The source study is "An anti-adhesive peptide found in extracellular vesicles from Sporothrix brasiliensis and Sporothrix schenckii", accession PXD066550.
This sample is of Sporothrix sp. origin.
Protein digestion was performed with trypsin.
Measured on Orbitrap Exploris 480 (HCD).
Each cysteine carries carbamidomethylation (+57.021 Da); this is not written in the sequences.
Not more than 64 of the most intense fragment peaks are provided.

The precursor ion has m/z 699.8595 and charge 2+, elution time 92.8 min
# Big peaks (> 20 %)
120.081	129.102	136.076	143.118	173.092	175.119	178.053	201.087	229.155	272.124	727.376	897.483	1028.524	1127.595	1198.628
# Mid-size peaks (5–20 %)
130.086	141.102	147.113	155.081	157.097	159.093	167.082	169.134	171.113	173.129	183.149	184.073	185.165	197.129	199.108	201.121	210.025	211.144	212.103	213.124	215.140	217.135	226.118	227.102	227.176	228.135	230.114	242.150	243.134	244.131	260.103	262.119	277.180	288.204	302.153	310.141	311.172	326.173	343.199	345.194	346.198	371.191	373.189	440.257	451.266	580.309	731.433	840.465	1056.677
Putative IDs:
1. AEAVMGLFEYIR	99%
PTMs: none
Formula: C64H99N15O18S
Precursor error: +2.2 ppm
Matched intensity: 64%
Cleavages seen: 10 of 11
Neutral mass: 1397.704 Da
Marked peaks: 120.08: immonium F, 136.08: immonium Y, 143.12: int. AV-CO, 171.11: int. AV, 173.09: a2+, 175.12: y1+, 201.09: b2+, 244.13: a3+, 272.12: b3+, 288.20: y2+, 302.15: int. AVM, 343.20: a4+, 371.19: b4+, 451.27: y3+, 580.31: y4+, 727.38: y5+, 840.47: y6+, 897.48: y7+, 1028.52: y8+, 1127.60: y9+, 1198.63: y10+